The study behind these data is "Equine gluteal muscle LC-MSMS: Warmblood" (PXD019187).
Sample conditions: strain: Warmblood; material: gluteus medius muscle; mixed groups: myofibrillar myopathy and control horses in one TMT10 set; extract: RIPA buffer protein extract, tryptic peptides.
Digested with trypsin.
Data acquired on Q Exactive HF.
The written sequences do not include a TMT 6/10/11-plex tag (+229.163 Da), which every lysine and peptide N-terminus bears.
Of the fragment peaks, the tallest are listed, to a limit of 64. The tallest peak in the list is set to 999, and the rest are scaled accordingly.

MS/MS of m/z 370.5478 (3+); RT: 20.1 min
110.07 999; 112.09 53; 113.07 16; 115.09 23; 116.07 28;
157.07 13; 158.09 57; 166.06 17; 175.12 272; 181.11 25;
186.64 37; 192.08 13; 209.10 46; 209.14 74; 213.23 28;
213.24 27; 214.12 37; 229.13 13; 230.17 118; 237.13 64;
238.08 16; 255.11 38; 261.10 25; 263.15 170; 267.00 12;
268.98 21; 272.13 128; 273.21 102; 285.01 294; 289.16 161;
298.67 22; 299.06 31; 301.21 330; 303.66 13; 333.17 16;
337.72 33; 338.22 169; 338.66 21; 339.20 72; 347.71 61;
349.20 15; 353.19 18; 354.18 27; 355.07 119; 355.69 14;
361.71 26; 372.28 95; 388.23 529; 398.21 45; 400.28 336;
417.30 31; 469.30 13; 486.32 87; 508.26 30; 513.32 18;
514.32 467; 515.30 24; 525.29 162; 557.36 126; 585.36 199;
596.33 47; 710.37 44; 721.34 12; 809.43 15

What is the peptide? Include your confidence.
AVNAHVNR
Probability: 0.99

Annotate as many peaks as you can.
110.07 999 [H immonium]; 112.09 53 [R-NH3 immonium]; 113.07 16 [?]; 115.09 23 [?]; 116.07 28 [?];
157.07 13 [?]; 158.09 57 [y1-NH3]; 166.06 17 [?]; 175.12 272 [y1]; 181.11 25 [int(AH-CO)];
186.64 37 [?]; 192.08 13 [?]; 209.10 46 [int(AH)]; 209.14 74 [int(HV-CO)]; 213.23 28 [?];
213.24 27 [?]; 214.12 37 [int(VN)]; 229.13 13 [?]; 230.17 118 [tag ion]; 237.13 64 [int(HV)];
238.08 16 [?]; 255.11 38 [?]; 261.10 25 [?]; 263.15 170 [y4++]; 267.00 12 [?];
268.98 21 [?]; 272.13 128 [y2-NH3]; 273.21 102 [a1]; 285.01 294 [?]; 289.16 161 [y2];
298.67 22 [y5++]; 299.06 31 [?]; 301.21 330 [b1]; 303.66 13 [?]; 333.17 16 [?];
337.72 33 [?]; 338.22 169 [?]; 338.66 21 [?]; 339.20 72 [?]; 347.71 61 [?];
349.20 15 [?]; 353.19 18 [?]; 354.18 27 [?]; 355.07 119 [?]; 355.69 14 [y6++];
361.71 26 [b5++]; 372.28 95 [a2]; 388.23 529 [y3]; 398.21 45 [?]; 400.28 336 [b2];
417.30 31 [?]; 469.30 13 [?]; 486.32 87 [a3]; 508.26 30 [y4-NH3]; 513.32 18 [?];
514.32 467 [b3]; 515.30 24 [?]; 525.29 162 [y4]; 557.36 126 [a4]; 585.36 199 [b4];
596.33 47 [y5]; 710.37 44 [y6]; 721.34 12 [?]; 809.43 15 [y7]

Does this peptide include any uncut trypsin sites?
None present.

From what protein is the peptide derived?
Nipsnap homolog 3B (NIPSNAP3A, A0A9L0T788), residues 148 to 155.

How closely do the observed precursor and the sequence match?
The m/z should be 370.5508 in theory, so the error is -8.0 ppm.

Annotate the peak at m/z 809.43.
That peak, m/z 809.43, is y7: the last 7 residues (VNAHVNR), charge 1+.